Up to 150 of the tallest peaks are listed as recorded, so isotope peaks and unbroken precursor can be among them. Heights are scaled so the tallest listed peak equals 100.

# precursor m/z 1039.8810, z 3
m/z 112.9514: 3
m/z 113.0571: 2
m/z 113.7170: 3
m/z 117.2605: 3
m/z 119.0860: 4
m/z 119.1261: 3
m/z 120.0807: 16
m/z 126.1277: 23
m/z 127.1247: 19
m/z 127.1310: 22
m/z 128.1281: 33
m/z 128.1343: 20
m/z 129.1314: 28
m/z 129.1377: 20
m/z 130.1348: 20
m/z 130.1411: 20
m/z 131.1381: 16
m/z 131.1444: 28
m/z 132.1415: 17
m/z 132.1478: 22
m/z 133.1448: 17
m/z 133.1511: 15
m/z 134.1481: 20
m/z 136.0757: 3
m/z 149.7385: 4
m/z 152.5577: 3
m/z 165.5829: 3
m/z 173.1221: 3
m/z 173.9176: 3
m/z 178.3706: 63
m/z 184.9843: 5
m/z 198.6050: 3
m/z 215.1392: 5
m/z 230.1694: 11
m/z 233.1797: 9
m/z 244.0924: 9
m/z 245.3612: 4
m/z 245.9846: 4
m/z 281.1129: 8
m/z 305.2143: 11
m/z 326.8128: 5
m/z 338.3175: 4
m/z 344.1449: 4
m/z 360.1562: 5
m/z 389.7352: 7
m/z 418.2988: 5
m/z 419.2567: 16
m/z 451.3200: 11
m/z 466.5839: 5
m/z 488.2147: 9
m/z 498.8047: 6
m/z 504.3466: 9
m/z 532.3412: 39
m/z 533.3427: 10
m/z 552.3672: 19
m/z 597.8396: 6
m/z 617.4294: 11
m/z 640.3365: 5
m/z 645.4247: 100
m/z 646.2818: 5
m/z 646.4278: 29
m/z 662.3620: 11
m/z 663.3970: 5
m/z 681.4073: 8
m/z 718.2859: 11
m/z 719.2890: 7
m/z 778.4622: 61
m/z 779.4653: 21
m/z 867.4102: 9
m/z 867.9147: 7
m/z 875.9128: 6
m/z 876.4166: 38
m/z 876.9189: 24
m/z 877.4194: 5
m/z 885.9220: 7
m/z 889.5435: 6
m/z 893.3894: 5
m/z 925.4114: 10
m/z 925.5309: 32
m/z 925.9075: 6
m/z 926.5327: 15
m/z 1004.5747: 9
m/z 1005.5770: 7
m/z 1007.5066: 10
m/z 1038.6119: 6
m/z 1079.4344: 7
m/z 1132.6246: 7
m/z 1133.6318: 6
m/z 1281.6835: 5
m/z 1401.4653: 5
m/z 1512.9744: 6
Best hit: [TMTpro]-NIIPFDQM[Oxidation]TIDDLNEIFPETK[TMTpro], high
Elemental formula: C128[13C]14H223N27[15N]4O44S; Intensity explained: 69%; Bonds covered: 11 of 20; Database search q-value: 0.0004; Source protein: ATP synthase peripheral stalk subunit d, mitochondrial (Atp5pd, Q9DCX2); Location: 124-144; Species: Mus musculus
Peak identities:
- imm. F, 120.0807
- reporter, 126.1277
- reporter, 127.1247
- reporter, 127.1310
- reporter, 128.1281
- reporter, 128.1343
- reporter, 129.1314
- reporter, 129.1377
- reporter, 130.1348
- reporter, 130.1411
- reporter, 131.1381
- reporter, 131.1444
- reporter, 132.1415
- reporter, 132.1478
- reporter, 133.1448
- reporter, 133.1511
- reporter, 134.1481
- internal TI, 215.1392
- internal DQ, 244.0924
- intact tag, 305.2143
- internal IDD, 344.1449
- internal PFD, 360.1562
- y4^2, 389.7352
- b1, 419.2567
- y1, 451.3200
- internal PFDQ, 488.2147
- a2, 504.3466
- b2, 532.3412
- b2 isotope, 533.3427
- y2, 552.3672
- a3, 617.4294
- b3, 645.4247
- b3 isotope, 646.4278
- y3-H2O, 663.3970
- y3, 681.4073
- y4, 778.4622
- y4 isotope, 779.4653
- b5, 889.5435
- y5, 925.5309
- y5 isotope, 926.5327
- b6, 1004.5747
- b6 isotope, 1005.5770
- b7, 1132.6246
- b7 isotope, 1133.6318

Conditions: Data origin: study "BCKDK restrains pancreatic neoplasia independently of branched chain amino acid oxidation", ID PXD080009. Sample species: Mus musculus. Pancreas ground under liquid nitrogen, lysed with SDC, S-trap tryptic digestion, TMTpro 16-plex labelling, Fe-NTA phosphopeptide enrichment, nanoLC Orbitrap Fusion Lumos with FAIMS, DDA hrMS2. Sample details: material: pancreas tissue; extract: phosphopeptide enrichment (Fe-NTA). The sample was digested using trypsin. Instrument and fragmentation method: Orbitrap Fusion Lumos, HCD.